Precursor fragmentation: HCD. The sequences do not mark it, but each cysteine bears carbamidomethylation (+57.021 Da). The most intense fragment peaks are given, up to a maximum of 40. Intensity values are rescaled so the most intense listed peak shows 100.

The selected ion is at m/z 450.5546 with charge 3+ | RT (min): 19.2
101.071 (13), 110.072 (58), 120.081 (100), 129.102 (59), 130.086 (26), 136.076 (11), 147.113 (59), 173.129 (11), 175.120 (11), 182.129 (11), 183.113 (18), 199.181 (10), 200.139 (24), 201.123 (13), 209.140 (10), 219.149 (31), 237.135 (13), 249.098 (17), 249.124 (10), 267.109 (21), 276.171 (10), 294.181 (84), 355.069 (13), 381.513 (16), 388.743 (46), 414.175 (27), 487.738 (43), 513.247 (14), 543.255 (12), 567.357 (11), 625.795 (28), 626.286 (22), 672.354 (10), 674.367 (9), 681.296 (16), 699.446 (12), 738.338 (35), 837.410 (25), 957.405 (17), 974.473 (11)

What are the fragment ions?
immonium H = 110.07; immonium F = 120.08; y1-H2O = 129.10; y1-NH3 = 130.09; y1 = 147.11; int(HV-CO) = 209.14; a2 = 219.15; int(HV) = 237.14; int(EH-H2O) = 249.10; int(EH) = 267.11; y2-H2O = 276.17; y2 = 294.18; int(FEH) = 414.18; y8++ = 487.74; b4 = 513.25; y9-H2O++ = 543.26; y10++ = 625.80; y6 = 738.34; y7 = 837.41; y8 = 974.47

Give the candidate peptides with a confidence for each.
1. VFEHVNNTDFK (0.99)